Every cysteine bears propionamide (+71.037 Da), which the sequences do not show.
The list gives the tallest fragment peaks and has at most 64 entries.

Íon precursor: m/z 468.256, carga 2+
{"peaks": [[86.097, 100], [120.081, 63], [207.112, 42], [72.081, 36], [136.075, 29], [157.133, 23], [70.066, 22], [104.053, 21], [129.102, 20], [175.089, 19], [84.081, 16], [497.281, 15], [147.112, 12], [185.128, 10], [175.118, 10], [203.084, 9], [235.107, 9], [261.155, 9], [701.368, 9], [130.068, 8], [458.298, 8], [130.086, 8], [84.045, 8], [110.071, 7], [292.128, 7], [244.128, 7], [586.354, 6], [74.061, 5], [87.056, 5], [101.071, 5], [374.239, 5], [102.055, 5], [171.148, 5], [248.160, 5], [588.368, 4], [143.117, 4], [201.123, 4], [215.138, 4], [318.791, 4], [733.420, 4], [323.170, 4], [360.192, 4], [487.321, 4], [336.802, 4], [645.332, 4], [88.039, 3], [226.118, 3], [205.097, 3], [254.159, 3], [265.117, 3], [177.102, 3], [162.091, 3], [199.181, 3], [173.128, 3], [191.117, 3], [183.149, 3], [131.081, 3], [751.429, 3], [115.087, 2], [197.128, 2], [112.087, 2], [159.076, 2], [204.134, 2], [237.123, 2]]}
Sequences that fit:
* MAFGAPLTK | confident
Modified residues: none; Share of listed intensity explained: 50%; Cleavages seen: 5 of 8; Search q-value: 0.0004; Observed mass: 934.497 Da; Residues the ladder does not order: M1-A2, G4-A5, P6-L7
Explained peaks: 70.066 = imm. P; 74.061 = imm. T; 84.081 = imm. K-17; 86.097 = imm. L/I; 104.053 = imm. M; 120.081 = imm. F; 129.102 = y1-18; 130.086 = y1-17; 147.112 = y1; 175.089 = a2; 177.102 = internal FG-28; 197.128 = internal LT-18; 203.084 = b2; 205.097 = internal FG; 215.138 = internal LT; 226.118 = internal GAP; 248.160 = y2; 458.298 = y4; 586.354 = y6; 733.420 = y7
Another precursor seems to contribute: LAYTLLNK/2 at m/z 468.28, with 185.128 = b2; 261.155 = y2; 374.239 = y3; 487.321 = y4; 588.368 = y5; 751.429 = y6

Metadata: The sample comes from Homo sapiens. Sample conditions: material: brain tissue, Brodmann area 39; extract: sarkosyl-insoluble fraction; clinical group: corticobasal degeneration. Proteins were digested with trypsin. Fragment spectra were generated by HCD and measured on Q Exactive HF.